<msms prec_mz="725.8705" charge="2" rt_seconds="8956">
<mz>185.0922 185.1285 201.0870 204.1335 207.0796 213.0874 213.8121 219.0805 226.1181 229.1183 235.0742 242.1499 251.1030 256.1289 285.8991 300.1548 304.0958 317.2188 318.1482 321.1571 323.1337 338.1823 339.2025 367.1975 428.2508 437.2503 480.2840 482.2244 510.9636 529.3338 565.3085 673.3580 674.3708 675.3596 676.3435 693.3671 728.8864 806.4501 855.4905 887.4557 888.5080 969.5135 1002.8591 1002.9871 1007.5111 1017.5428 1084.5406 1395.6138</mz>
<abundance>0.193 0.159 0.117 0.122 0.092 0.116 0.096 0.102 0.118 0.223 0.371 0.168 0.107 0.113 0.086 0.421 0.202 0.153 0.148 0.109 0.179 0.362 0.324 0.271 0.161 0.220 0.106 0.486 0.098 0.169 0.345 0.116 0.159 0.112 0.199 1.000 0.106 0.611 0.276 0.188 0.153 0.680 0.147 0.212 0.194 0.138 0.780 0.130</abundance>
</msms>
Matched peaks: 338.1823: y2 +YR, 437.2503: y3 +V, 565.3085: y4 +Q, 693.3671: y5 +Q, 806.4501: y6 +I, 969.5135: y7 +Y, 1084.5406: y8 +D, 367.1975: b4, 482.2244: b5 +D, 321.1571: y2-NH3, 676.3435: y5-NH3, 226.1181: a3, 339.2025: a4, 185.1285: internal AL, 229.1183: internal LD, 242.1499: internal IQ, 300.1548: internal ALD
Peptide: [Gln->pyro-Glu]-QAALDYIQQVYR - 99%
Modified residues: cyclisation to pyroglutamate on the N-terminus
Theoretical neutral mass: 1449.7252 Da
Precursor error: +0.8 ppm
Share of listed intensity explained: 58%
Backbone bonds with an ion: 7 of 11
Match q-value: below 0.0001
Taxon: Chlorobaculum tepidum
Neutral mass: 1449.726 Da
Residues whose order the peaks leave open: Q1-L4, Y11-R12
Likely co-fragmented peptide: M[Oxidation]SSIETLVEEIGK/2 at m/z 726.37, with 204.1335: y2, 235.0742: b2, 317.2188: y3, 674.3708: y6, 888.5080: y8, 1017.5428: y9

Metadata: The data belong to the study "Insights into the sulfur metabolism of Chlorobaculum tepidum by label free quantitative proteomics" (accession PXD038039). Derived from Chlorobaculum tepidum TLS. Sample conditions: material: whole cell lysate; time: 40 hours post incubation. Protease used: trypsin. Fragmentation: HCD.